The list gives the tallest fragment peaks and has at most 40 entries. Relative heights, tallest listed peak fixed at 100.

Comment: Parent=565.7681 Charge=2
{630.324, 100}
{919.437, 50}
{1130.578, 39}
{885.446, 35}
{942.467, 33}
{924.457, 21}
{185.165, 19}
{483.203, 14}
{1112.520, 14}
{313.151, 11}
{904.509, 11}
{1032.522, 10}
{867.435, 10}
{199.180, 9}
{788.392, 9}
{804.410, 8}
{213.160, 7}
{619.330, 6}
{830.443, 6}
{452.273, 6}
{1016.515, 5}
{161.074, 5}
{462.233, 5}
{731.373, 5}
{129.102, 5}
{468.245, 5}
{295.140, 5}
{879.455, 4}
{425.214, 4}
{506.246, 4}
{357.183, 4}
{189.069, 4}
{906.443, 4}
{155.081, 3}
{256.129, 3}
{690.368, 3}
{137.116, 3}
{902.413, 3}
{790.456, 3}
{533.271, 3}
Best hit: GMGPGTPAGYGR(+10.01)
Match confidence: 0.99
Molecular formula: C41[13C]6H73N11[15N]4O15S; Mass error: +0.2 ppm; Explained intensity: 53%; Bond coverage: 7 of 11; Protein match: Splicing factor, proline- and glutamine-rich (SFPQ, P23246); Location: 682-693; Taxon: Homo sapiens; Observed mass: 1129.522 Da; Order not shown by the fragments: G1-M2, G9-R12
What each peak is:
ion	m/z
y4	462.233
y5	533.271
y6	630.324
y7	731.373
y8	788.392
y9	885.446
y10	942.467
b2	189.069
y7-H2O++	357.183
y9-H2O	867.435
y10-H2O	924.457
b6-H2O	483.203
a2	161.074
internal GP	155.081
internal PGT	256.129
internal GPGT	313.151

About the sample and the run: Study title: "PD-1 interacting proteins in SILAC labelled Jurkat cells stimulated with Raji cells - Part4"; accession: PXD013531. The sample was prepared from Homo sapiens. The study identifies proteins that interact with PD-1 in Jurkat T cells expressing Twin-Strep-tagged PD-1 after contact with SILAC heavy-labelled Raji B cells, expressing or lacking PD-L1, that present the superantigen SEE. Cells were analysed before stimulation and after 2 min of stimulation, in three independent replicates. Sample details: strain: Jurkat T cells with heavy-labelled Raji B cells; material: PD-1-OST affinity-purified complexes from cell lysate; extract: Strep-Tactin affinity purification. Protease for the digest: trypsin. Source instrument: Orbitrap Fusion Lumos. These are deconvoluted peaks, so an ion of higher charge, the precursor included, can appear at its 1+ m/z.